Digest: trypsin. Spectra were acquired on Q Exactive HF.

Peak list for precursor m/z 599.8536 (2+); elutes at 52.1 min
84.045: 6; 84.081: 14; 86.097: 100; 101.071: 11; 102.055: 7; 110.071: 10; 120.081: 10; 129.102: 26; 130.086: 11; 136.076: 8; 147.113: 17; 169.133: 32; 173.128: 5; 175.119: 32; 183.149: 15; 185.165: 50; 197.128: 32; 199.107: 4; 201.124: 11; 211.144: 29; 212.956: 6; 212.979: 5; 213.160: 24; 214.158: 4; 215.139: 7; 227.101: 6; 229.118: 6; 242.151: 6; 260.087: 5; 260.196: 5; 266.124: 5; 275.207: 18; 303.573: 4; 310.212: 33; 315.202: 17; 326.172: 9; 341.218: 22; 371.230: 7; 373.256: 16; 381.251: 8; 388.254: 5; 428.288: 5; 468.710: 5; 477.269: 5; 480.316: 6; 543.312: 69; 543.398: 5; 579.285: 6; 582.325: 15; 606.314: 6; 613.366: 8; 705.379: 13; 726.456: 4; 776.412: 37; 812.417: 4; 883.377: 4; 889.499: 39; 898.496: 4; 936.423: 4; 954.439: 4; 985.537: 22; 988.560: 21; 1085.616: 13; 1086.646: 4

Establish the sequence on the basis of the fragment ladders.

Precursor m/z 599.8536 at 2+ works out to 1197.693 Da neutral mass.

y ions in order from the C-terminus, measured from water plus a proton (19.018):
y1 147.113: +128.095 = K
y2 275.207: +128.094 = K
y4 477.269: +202.062 = tentatively A + M, or D + S, order unknown
y5 606.314: +129.045 = E
y6 705.379: +99.065 = V
y7 776.412: +71.033 = A
y8 889.499: +113.087 = L/I
y9 988.560: +99.061 = V
y10 1085.616: +97.056 = P
Gap from the last y ion to MH+: 113.08 = L/I

We read the b series from the N-terminus, starting from a proton (1.007):
b2 211.144: +210.137 = tentatively L/I + P, order unknown
b3 310.212: +99.068 = V

Result: LPVLAVE{202.062}KK, incomplete where a mass is shown. Read L as L or I.

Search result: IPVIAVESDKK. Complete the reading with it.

202.062 = SD (calculated 202.059)
Calculated mass 1197.697 Da; observed 1197.693 Da.

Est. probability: 99%
Assignments: 84.045 is imm(E-18); 84.081 is imm(K-17); 86.097 is imm(L/I); 102.055 is imm(E); 129.102 is y1-18; 130.086 is y1-17; 147.113 is y1; 169.133 is internal-PV-28; 183.149 is a2; 185.165 is internal-VI-28; 197.128 is internal-PV; 201.124 is internal-VE-28; 211.144 is b2; 213.160 is internal-VI; 229.118 is internal-VE; 275.207 is y2; 310.212 is b3; 381.251 is internal-PVIA; 477.269 is y4; 480.316 is internal-PVIAV; 543.312 is y10^2+; 606.314 is y5; 705.379 is y6; 776.412 is y7; 889.499 is y8; 988.560 is y9; 1085.616 is y10